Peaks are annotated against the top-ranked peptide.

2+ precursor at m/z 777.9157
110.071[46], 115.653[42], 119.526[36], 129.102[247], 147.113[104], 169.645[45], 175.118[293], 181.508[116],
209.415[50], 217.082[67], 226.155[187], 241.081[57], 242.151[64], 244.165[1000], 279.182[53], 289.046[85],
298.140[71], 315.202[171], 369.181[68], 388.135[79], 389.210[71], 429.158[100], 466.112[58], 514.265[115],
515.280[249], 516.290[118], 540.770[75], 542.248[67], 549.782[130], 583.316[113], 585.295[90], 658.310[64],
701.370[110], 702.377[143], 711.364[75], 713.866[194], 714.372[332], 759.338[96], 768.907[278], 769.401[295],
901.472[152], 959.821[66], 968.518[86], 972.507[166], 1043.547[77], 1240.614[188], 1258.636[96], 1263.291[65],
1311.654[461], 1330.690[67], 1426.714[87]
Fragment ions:
* 129.102 = y1-H2O
* 147.113 = y1
* 226.155 = b2
* 244.165 = y2
* 279.182 = b3-H2O
* 315.202 = y3
* 514.265 = b13^2
* 540.770 = b14-H2O^2
* 549.782 = b14^2
* 583.316 = b7
* 585.295 = b15^2
* 713.866 = y18^2
* 714.372 = y18^2 isotope
* 768.907 = parent-H2O^2
* 769.401 = parent-NH3^2
* 901.472 = y11
* 972.507 = y12
* 1043.547 = y13
* 1240.614 = b16
* 1258.636 = y16
* 1311.654 = b17
* 1426.714 = y18
Proposed sequence: KPAGTGAAASSGAAAAAPK (prob. 0.99)
Modified residues: none; Theoretical neutral mass: 1553.8162 Da; Precursor error: +0.4 ppm; Share of listed intensity explained: 64%; From protein: Protein claret segregational (ncd, P20480); Organism: Drosophila melanogaster; Residues whose order the peaks leave open: G4-G6, A9-A13

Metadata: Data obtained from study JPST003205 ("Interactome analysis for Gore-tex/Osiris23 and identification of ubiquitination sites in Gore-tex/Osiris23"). Sample: Drosophila melanogaster. Recorded for this sample: strain: Schneider 2 (S2) cells; material: cultured cells; medium: Sf-900II serum-free medium. Protease for the digest: trypsin.